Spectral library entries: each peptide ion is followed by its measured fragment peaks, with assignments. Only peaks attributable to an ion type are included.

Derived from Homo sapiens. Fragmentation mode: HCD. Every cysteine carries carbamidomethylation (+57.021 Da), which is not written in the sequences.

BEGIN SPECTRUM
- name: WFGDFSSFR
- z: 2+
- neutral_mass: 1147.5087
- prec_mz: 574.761
Peak m/z  Abund (%)  ion
120.081  21  Imm-F
159.092  40  Imm-W
175.119  11  y1
306.161  36  a2
409.222  8  y3
496.252  38  y4
643.319  82  y5
758.347  17  y6
815.368  100  y7
962.435  29  y8
END SPECTRUM
Certainty: secure, 99%

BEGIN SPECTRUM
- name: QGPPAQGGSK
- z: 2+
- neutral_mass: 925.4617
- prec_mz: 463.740
Peak m/z  Abund (%)  ion
101.071  6  a1
127.087  10  int. GP-CO
129.102  14  y1-H2O
130.087  6  y1-NH3
147.113  7  y1
155.081  6  int. GP
158.093  8  a2
168.077  51  b2-H2O
169.061  10  b2-NH3
169.097  1  int. PA
186.088  9  b2
216.134  2  y2-H2O
234.146  6  y2
265.130  3  b3-H2O
266.114  35  b3-NH3
266.149  2  int. PPA
283.141  6  b3
291.166  7  y3
297.157  3  int. PAQ
322.672  15  y7 2+
330.178  1  y4-H2O
348.188  29  y4
363.167  8  b4-NH3
371.198  56  y8 2+
394.208  6  int. PPAQ
433.220  5  b5-H2O
434.204  4  b5-NH3
451.229  1  b5
454.733  40  prec-H2O 2+
458.236  8  y5-H2O
459.220  14  y5-NH3
476.246  14  y5
508.250  2  int. PPAQGG
529.272  2  y6-H2O
547.284  35  y6
561.278  4  b6-H2O
626.326  7  y7-H2O
627.310  4  y7-NH3
644.336  100  y7
675.323  5  b8-H2O
723.377  4  y8-H2O
741.389  71  y8
798.410  11  y9
END SPECTRUM
Certainty: secure, 99%

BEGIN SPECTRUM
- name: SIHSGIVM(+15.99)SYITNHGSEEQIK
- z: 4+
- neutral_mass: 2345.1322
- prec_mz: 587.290
Peak m/z  Abund (%)  ion
110.072  76  Imm-H
129.102  41  y1-H2O
130.086  31  y1-NH3
136.076  60  Imm-Y
147.113  39  y1
173.129  28  a2
183.113  13  b2-H2O
201.123  10  b2
215.139  10  int. IT
223.108  38  int. SY-CO
225.098  27  int. HS
235.075  13  int. M(+15.99)S
251.103  18  int. SY
260.197  20  y2
320.172  32  b3-H2O
338.182  34  b3
370.244  10  y3-H2O
371.229  10  y3-NH3
395.204  22  int. IHSG
398.137  11  int. M(+15.99)SY
425.214  10  b4
464.227  69  y8 2+
482.237  47  b5
517.302  16  y4
563.263  14  y10-NH3 2+
567.326  40  a6
571.775  21  y10 2+
577.310  45  b6-H2O
595.319  100  b6
619.805  11  y11-NH3 2+
628.317  39  y11 2+
676.381  20  b7-H2O
694.388  59  b7
710.344  12  b13 2+
733.371  21  y6
753.365  23  y13 2+
790.393  87  y7
910.453  11  b9-H2O
927.455  26  y8
1041.494  11  y9
1142.548  21  y10
END SPECTRUM
Certainty: secure, 99%

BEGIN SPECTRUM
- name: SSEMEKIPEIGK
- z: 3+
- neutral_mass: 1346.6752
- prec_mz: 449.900
Peak m/z  Abund (%)  ion
129.102  41  y1-H2O
130.086  8  y1-NH3
147.076  27  a2
147.113  10  y1
157.061  8  b2-H2O
175.071  20  b2
186.123  6  y2-H2O
189.087  6  int. SE-CO
199.070  5  int. SE-H2O
199.107  5  int. PE-CO
204.134  25  y2
217.081  8  int. SE
227.102  19  int. PE
233.095  9  int. EM-CO
240.134  19  int. EK-H2O
258.145  6  int. EK
261.090  11  int. EM
272.159  31  y5 2+
286.103  13  b3-H2O
304.114  8  b3
317.218  33  y3
340.187  11  int. IPE
389.186  6  int. MEK
446.260  11  y4
502.267  5  int. MEKI
522.791  14  y9 2+
525.299  4  y5-H2O
543.313  100  y5
564.194  10  b5
578.306  11  y10-H2O 2+
587.313  30  y10 2+
630.830  11  y11 2+
656.397  20  y6
784.492  11  y7
805.367  5  b7
913.537  9  y8
END SPECTRUM
Certainty: secure, 99%

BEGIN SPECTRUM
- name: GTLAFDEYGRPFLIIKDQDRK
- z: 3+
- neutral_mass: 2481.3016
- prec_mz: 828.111
Peak m/z  Abund (%)  ion
120.081  74  Imm-F
129.103  75  y1-H2O
130.087  21  y1-NH3
136.076  75  Imm-Y
147.113  41  y1
244.167  15  a3
254.151  80  b3-H2O
272.160  32  b3
303.214  24  y2
343.199  26  b4
546.301  34  y4
661.327  36  y5
775.415  17  y19 3+
789.420  30  y6
793.465  14  y13 2+
874.997  32  y14 2+
902.505  25  y7
939.515  42  y15 2+
988.516  16  y16-NH3 2+
997.031  65  y16 2+
1062.060  19  y17-NH3 2+
1070.570  100  y17 2+
1106.084  81  y18 2+
1110.536  15  b10
1162.619  14  y19 2+
END SPECTRUM
Certainty: secure, 99%